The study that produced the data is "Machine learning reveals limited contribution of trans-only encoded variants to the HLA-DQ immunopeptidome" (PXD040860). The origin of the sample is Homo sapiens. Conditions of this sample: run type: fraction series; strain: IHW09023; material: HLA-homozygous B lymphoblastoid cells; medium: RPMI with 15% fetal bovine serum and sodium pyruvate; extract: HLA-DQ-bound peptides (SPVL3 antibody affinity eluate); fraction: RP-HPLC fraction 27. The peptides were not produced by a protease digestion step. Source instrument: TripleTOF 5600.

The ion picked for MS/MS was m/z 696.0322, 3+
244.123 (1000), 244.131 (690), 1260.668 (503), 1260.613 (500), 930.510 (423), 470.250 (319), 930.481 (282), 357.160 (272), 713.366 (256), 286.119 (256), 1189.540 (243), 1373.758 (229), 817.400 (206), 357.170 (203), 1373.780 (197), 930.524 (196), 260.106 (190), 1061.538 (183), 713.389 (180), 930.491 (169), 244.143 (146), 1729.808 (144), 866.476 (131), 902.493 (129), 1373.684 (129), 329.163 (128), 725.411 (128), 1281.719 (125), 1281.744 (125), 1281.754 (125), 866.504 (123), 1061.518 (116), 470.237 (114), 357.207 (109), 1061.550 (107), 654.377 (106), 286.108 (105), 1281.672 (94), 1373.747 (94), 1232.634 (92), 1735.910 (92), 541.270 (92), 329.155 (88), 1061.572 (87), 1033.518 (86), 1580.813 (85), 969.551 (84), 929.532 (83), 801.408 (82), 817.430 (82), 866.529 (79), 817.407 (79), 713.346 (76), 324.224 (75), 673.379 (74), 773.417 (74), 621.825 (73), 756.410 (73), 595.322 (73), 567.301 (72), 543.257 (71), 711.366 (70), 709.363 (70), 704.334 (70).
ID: MRM[+15.9949]ATPLLMQALPMGALPQ
Confidence: low
Lower-ranked matches: M[+15.9949]RMATPLLMQALPMGALPQ, low
Too few site-determining ions to place the modification firmly.
From protein: HLA class II histocompatibility antigen gamma chain (CD74, P04233); Species: Homo sapiens; Neutral mass: 2085.075 Da
Fragment assignments, taking the likeliest candidate:
* 244.13 = y2
* 260.11 = MGA internal
* 286.12 = PMG internal
* 324.22 = PLL internal
* 357.16 = PMGA internal
* 357.21 = y3
* 470.25 = PMGAL internal
* 567.30 = PMGALP internal
* 621.83 = b11-H2O^2
* 704.33 = b6
* 713.37 = y7
* 801.41 = b14^2
* 817.41 = b7
* 866.50 = b8-CH4SO
* 902.49 = a8
* 930.49 = b8
* 1061.54 = b9
* 1232.63 = a11
* 1260.61 = b11
* 1373.68 = b12
* 1580.81 = y15
* 1729.81 = b16